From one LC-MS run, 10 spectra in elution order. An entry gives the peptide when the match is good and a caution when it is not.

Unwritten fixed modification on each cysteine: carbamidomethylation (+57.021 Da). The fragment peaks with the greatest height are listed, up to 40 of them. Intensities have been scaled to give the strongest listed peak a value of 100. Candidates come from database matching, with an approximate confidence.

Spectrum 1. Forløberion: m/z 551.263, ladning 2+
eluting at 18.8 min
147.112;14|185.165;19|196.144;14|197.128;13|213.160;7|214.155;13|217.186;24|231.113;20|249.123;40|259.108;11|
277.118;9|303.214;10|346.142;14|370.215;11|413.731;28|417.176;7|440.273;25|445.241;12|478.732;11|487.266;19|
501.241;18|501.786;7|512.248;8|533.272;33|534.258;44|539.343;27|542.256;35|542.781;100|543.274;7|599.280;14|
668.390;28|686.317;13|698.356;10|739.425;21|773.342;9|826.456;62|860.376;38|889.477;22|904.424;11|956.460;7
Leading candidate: QLSSSSSYSR (confidence 99%)
Modifications: none
Theoretical neutral mass: 1100.5098 Da
Peak labels: a2 at 214.155, y4 at 512.248, prec-H2O++ at 542.256, y5 at 599.280, y6 at 686.317, y7 at 773.342, y8 at 860.376

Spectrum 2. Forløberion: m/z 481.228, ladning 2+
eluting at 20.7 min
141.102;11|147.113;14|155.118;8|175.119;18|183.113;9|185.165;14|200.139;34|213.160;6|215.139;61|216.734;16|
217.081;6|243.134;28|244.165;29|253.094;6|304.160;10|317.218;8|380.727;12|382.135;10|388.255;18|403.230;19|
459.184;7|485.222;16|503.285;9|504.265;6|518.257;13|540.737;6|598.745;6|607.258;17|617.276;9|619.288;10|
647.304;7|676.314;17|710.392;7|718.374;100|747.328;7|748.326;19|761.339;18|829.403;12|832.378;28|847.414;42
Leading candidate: DGIDTTDPK (confidence 90%)
Modifications: none
Theoretical neutral mass: 960.4400 Da
Peak labels: y1 at 147.113, y2 at 244.165, y6 at 676.314, y8-NH3 at 829.403
Probable co-eluting peptide: NIDEHANEDVER (3+, m/z 480.88): y1 at 175.119, y2 at 304.160, y3 at 403.230, y4 at 518.257, y5 at 647.304, y6 at 761.339, y7 at 832.378

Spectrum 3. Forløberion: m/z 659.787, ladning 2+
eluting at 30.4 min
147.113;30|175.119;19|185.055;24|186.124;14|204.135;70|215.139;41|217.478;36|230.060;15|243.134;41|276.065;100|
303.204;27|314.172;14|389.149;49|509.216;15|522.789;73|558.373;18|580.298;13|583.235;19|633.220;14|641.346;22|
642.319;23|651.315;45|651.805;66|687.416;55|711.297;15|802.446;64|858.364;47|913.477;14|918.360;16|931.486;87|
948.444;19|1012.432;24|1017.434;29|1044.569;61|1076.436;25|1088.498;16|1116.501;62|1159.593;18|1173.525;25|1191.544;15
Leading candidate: LEAM[Oxidation]FQDM[Oxidation]SSK (confidence 99%)
Modifications: oxidation on M4 and oxidation on M8
Theoretical neutral mass: 1317.5581 Da
Peak labels: y1 at 147.113, a2 at 215.139, b2 at 243.134, b3 at 314.172, y5 at 583.235, y6 at 711.297, y7 at 858.364, y9 at 1076.436

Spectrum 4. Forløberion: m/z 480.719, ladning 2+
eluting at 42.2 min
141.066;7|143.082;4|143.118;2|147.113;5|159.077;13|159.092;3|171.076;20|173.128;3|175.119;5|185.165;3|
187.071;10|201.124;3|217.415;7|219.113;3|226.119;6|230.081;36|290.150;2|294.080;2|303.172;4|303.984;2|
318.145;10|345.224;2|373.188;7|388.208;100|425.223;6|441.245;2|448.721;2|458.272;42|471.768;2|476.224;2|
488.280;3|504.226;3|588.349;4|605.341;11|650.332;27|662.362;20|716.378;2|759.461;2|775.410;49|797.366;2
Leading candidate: YM[Oxidation]PQFMK (confidence 90%)
Modifications: oxidation on M2
Theoretical neutral mass: 959.4245 Da
Peak labels: y1 at 147.113, y3 at 425.223, prec-CH4SO++ at 448.721, y5 at 650.332, y6 at 797.366

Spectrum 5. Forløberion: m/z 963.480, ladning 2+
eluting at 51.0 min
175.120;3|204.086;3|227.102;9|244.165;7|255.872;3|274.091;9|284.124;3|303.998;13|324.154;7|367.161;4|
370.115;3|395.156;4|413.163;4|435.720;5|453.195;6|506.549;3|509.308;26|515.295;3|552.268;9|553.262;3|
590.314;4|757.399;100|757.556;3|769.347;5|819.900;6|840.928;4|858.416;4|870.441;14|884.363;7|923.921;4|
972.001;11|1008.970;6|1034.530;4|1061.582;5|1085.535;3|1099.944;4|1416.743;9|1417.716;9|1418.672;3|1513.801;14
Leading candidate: EGPEPPEEVPSPATPPAPK (confidence 90%)
Modifications: none
Theoretical neutral mass: 1924.9418 Da
Peak labels: PE internal at 227.102, y2 at 244.165, b3 at 284.124, PEP internal at 324.154, b4-H2O at 395.156, b4 at 413.163, EPPE internal at 453.195, y5 at 509.308, PPEEV internal at 552.268, y15++ at 757.399, y17++ at 870.441, y11 at 1061.582, y14 at 1416.743, y15 at 1513.801

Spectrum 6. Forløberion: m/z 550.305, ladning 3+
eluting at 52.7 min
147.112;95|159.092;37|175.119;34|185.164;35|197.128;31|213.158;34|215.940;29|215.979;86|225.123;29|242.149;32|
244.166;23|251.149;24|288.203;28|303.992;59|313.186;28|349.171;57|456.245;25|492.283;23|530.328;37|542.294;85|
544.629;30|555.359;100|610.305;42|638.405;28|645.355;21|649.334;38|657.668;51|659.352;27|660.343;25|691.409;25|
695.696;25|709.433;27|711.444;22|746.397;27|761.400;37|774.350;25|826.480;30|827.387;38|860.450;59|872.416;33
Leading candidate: KGPEDTAQLAHAVLAK (confidence 90%)
Modifications: none
Theoretical neutral mass: 1647.8944 Da
Peak labels: y1 at 147.112, y13+++ at 456.245, prec-NH3+++ at 544.629, b12++ at 610.305, y7 at 709.433, b8 at 827.387
Probable co-eluting peptide: QLNTDLELR (2+, m/z 551.30): y1 at 175.119, b2 at 242.149, y2 at 288.203, y4 at 530.328, y5 at 645.355, y6 at 746.397, y7 at 860.450

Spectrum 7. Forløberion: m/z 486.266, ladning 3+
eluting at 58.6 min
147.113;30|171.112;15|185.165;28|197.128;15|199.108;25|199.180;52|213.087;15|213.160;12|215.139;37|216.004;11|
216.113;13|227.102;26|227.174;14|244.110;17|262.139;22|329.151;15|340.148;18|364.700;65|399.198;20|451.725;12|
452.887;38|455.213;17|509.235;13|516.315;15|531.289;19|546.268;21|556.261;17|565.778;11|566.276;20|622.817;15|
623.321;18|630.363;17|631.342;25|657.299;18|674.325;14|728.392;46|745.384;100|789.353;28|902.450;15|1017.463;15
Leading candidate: IVIAGNHELTFDK (confidence 90%)
Modifications: none
Theoretical neutral mass: 1455.7722 Da
Peak labels: y1 at 147.113, a2 at 185.165, b2 at 213.160, y2 at 262.139, y10++ at 566.276, y11++ at 622.817, y11++ isotope at 623.321
Probable co-eluting peptide: TPELNLDQFHDK (3+, m/z 486.24): b2 at 199.108, y3 at 399.198, y4 at 546.268, y5 at 674.325, y6 at 789.353

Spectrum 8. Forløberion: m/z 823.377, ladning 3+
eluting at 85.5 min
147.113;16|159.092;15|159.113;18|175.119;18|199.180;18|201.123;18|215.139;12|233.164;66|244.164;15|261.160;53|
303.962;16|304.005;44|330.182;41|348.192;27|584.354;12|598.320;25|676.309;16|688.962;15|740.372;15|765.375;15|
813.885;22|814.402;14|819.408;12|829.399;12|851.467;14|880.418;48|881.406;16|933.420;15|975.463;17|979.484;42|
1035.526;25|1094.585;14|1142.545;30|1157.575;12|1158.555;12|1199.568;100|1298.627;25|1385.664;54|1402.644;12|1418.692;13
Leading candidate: DHMVTMHDVLDAQWLYDNHK (confidence 60%)
Peak labels: y1 at 147.113, imm. W at 159.092, y5 at 676.309, y7 at 975.463, y11-NH3 at 1385.664

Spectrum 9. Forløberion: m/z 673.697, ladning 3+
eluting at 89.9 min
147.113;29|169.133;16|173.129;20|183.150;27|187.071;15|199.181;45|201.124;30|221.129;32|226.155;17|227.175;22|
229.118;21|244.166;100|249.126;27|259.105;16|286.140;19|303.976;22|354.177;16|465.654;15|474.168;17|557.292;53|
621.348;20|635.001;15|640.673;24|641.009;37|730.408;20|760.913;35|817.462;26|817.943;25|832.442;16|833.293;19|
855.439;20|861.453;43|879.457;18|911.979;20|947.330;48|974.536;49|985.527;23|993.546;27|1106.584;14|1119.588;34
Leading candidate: VPIDVTHEGASLTNLLDPK (confidence 60%)
Peak labels: y1 at 147.113, a2 at 169.133, y2-H2O at 226.155, y2 at 244.166, y18+++ at 640.673, y18+++ isotope at 641.009, y16++ at 855.439, b17-H2O++ at 879.457, y17++ at 911.979

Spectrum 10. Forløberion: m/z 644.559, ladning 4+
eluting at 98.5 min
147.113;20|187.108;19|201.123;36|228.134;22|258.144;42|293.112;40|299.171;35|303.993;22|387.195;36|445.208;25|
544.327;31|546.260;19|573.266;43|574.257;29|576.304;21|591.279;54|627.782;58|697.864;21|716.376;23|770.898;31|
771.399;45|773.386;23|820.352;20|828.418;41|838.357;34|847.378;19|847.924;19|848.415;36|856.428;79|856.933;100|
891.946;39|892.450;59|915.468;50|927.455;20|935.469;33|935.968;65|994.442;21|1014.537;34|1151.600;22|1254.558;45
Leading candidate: KYSNEDTLSVALPYFWDHFDK (confidence 90%)
Modifications: none
Theoretical neutral mass: 2574.2067 Da
Peak labels: y1 at 147.113, SVA internal at 258.144, y9++ at 627.782, b7-H2O at 820.352, b7 at 838.357, y6 at 847.378, y7 at 994.442, y9 at 1254.558
Probable co-eluting peptide: QGLYELSAGNFELHVAQGDHFIK (4+, m/z 644.08): b3 at 299.171, y4 at 544.327, b5 at 591.279, y6 at 716.376, y8 at 915.468, y9 at 1014.537, y10 at 1151.600

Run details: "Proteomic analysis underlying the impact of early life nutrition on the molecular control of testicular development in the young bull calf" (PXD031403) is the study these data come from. The sample was sourced from Bos taurus. Experimental condition: material: testes parenchyma. Digest: trypsin. The mass spectrometer used was Q Exactive, with HCD as the fragmentation method.